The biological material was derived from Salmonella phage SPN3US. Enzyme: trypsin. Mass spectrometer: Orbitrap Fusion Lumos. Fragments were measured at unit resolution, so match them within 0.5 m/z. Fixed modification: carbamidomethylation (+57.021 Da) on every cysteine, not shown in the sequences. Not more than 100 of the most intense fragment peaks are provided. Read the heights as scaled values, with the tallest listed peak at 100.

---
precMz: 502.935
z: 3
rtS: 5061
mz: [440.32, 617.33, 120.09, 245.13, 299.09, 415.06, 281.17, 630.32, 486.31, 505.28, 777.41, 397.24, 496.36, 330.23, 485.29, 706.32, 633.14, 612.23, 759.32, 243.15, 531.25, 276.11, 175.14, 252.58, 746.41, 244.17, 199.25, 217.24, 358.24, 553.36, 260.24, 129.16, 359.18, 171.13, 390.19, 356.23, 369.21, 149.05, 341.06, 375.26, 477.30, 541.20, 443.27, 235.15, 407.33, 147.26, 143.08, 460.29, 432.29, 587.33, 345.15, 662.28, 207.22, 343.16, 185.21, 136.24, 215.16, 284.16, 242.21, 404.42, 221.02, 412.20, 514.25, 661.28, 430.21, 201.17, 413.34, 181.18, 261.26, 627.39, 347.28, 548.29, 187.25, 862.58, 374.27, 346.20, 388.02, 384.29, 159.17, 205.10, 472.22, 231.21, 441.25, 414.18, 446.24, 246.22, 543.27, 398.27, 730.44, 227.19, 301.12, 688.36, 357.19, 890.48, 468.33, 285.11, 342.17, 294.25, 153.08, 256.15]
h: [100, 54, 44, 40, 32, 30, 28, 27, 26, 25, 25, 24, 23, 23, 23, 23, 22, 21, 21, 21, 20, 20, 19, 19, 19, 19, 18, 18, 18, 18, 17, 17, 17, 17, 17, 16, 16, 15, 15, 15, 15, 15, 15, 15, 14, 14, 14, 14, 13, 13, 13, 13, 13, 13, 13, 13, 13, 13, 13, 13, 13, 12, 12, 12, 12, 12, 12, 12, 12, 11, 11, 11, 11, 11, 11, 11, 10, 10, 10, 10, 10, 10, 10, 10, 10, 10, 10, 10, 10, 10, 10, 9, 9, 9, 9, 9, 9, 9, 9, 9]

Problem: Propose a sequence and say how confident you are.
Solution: FSLEGGDALIPM(ox)LK
Estimated confidence: confident
Other candidates: -

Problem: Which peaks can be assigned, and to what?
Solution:
ion	m/z
y_1	147.26
y_2	260.24
y_3	407.33
y_5	617.33
y_6	730.44
b_2	235.15
b_4	477.30
b_7	706.32
b_8	777.41
b_9	890.48
immonium F	120.09

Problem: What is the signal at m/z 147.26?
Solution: At m/z 147.26: y_1, corresponding to the last residue (K), charge 1+.

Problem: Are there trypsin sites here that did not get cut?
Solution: No.

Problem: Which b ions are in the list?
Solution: b2, b4, b7, b8 and b9.